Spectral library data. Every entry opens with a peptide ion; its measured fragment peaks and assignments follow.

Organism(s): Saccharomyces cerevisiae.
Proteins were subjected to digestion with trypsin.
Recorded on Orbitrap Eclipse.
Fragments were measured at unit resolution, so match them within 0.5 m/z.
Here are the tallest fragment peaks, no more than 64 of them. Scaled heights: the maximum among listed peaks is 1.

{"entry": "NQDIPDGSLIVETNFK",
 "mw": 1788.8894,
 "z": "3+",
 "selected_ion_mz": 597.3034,
 "mz_values": [185.4, 199.0, 229.0, 243.0, 294.2, 358.1, 360.6, 369.2, 376.6, 389.6, 400.9, 408.1, 425.7, 426.4, 461.6, 470.6, 471.1, 484.1, 509.2, 527.3, 527.7, 561.9, 576.7, 577.3, 578.8, 579.8, 582.9, 588.3, 638.3, 639.2, 650.2, 660.2, 691.8, 712.3, 726.5, 737.3, 738.3, 755.3, 765.3, 774.5, 781.8, 809.3, 822.8, 826.3, 827.3, 850.4, 851.3, 865.4, 873.4, 921.0, 925.3, 940.4, 940.9, 941.4, 942.4, 964.5, 994.7, 1053.4, 1054.5, 1055.2, 1066.3],
 "intensity_values": [0.01, 0.01, 0.01, 0.01, 0.03, 0.01, 0.02, 0.05, 0.02, 0.02, 0.03, 0.03, 0.07, 0.04, 0.06, 0.07, 0.07, 0.12, 0.10, 0.34, 0.23, 0.13, 0.33, 0.14, 0.34, 1.00, 0.13, 0.13, 0.19, 0.08, 0.04, 0.04, 0.07, 0.04, 0.04, 0.31, 0.15, 0.03, 0.05, 0.04, 0.04, 0.04, 0.04, 0.07, 0.09, 0.09, 0.06, 0.02, 0.02, 0.02, 0.01, 0.15, 0.01, 0.06, 0.03, 0.02, 0.01, 0.05, 0.02, 0.02, 0.01],
 "ann": ["", "", "", "b2", "y2", "b3", "", "y6++", "", "", "", "y3", "y7++", "", "", "b9++", "b4", "", "y4", "b10++", "", "", "b11++", "", "", "", "", "", "y5", "y5 13C", "", "y12++", "b13++", "", "", "y6", "y6 13C", "", "y14-H2O++", "y14++", "", "b8-H2O", "", "", "b8", "y7", "y7 13C", "", "", "", "", "b9", "", "", "", "", "", "b10", "b10 13C", "", ""]}
How sure: 99%

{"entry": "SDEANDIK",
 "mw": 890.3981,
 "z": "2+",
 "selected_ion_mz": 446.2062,
 "mz_values": [129.1, 130.1, 147.1, 157.0, 158.0, 175.1, 185.0, 201.1, 202.1, 202.7, 203.1, 203.5, 204.1, 229.2, 242.2, 248.0, 254.2, 260.2, 261.2, 271.2, 314.1, 332.1, 333.0, 336.2, 345.2, 357.2, 375.2, 385.2, 388.3, 403.2, 428.3, 429.2, 430.1, 437.1, 437.8, 489.3, 490.3, 500.2, 501.2, 502.3, 517.2, 545.4, 546.4, 560.4, 561.3, 588.7, 589.3, 614.2, 615.2, 632.2, 633.2, 662.4, 671.3, 689.4, 690.4, 691.1, 727.3, 728.3, 744.4, 745.3, 746.3, 762.4, 804.4, 805.3],
 "intensity_values": [0.01, 0.02, 0.06, 0.10, 0.02, 0.13, 0.01, 0.04, 0.01, 0.02, 0.31, 0.02, 0.03, 0.02, 0.01, 0.01, 0.03, 0.21, 0.03, 0.03, 0.02, 0.18, 0.03, 0.03, 0.05, 0.04, 0.07, 0.06, 0.12, 0.09, 0.37, 0.17, 0.11, 0.67, 0.37, 0.20, 0.05, 0.01, 0.02, 0.02, 0.02, 0.02, 0.02, 0.46, 0.11, 0.05, 0.03, 0.03, 0.05, 0.22, 0.07, 0.03, 0.04, 1.00, 0.34, 0.03, 0.04, 0.07, 0.03, 0.09, 0.02, 0.02, 0.03, 0.01],
 "ann": ["", "", "y1", "", "", "a2", "", "", "", "", "b2", "", "", "", "", "", "", "y2", "", "", "b3-H2O", "b3", "", "", "y6++", "y3-H2O", "y3", "b4-H2O", "", "b4", "", "", "", "prec-H2O++", "", "y4", "y4 13C", "", "", "", "b5", "", "", "y5", "y5 13C", "", "", "b6-H2O", "b6-NH3", "b6", "b6 13C", "", "y6-H2O", "y6", "y6 13C", "", "b7-H2O", "b7-NH3", "", "b7", "b7 13C", "", "y7", "y7 13C"]}
How sure: 99%